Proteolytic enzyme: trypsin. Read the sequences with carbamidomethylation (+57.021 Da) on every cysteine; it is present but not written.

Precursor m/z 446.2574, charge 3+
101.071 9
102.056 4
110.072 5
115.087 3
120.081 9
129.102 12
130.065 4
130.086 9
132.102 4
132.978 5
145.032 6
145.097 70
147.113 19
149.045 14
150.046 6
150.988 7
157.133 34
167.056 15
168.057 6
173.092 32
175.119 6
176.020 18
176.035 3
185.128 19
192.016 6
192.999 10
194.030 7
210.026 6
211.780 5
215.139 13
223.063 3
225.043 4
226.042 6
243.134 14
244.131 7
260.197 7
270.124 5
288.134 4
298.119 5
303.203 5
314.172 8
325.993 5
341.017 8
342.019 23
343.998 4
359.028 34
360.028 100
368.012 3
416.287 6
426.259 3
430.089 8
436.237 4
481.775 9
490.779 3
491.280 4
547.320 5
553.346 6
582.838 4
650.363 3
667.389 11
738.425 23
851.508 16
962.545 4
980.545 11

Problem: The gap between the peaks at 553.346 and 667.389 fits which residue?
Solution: The interval measures 114.043 and matches asparagine (N), residue mass 114.043.

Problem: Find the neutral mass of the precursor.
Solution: 1335.750 Da, which is the difference m/z − 1.00728 multiplied by 3.

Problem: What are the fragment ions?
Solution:
- a2, 145.097
- b2, 173.092
- y7, 738.425
- y1, 147.113
- y8, 851.508
- y1-H2O, 129.102
- y6, 667.389
- y9, 980.545
- y9-H2O++, 481.775
- y1-NH3, 130.086
- ALE internal, 314.172
- b3, 244.131
- y4, 416.287
- y5, 553.346
- H immonium, 110.072
- y3, 303.203
- y10++, 547.320
- y11++, 582.838
- E immonium, 102.056
- y9-H2O, 962.545
- y6-NH3, 650.363
- y8++, 426.259
- y9++, 490.779

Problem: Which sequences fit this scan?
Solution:
1. TAALELANHLGVK (99%)

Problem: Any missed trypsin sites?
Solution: The peptide contains none.

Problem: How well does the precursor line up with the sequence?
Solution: The mass error is -0.5 ppm, as the calculated m/z is 446.2576.

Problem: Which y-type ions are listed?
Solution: y1, y3, y4, y5, y6, y7, y8, y9, y10 and y11.

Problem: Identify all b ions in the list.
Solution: b2 and b3.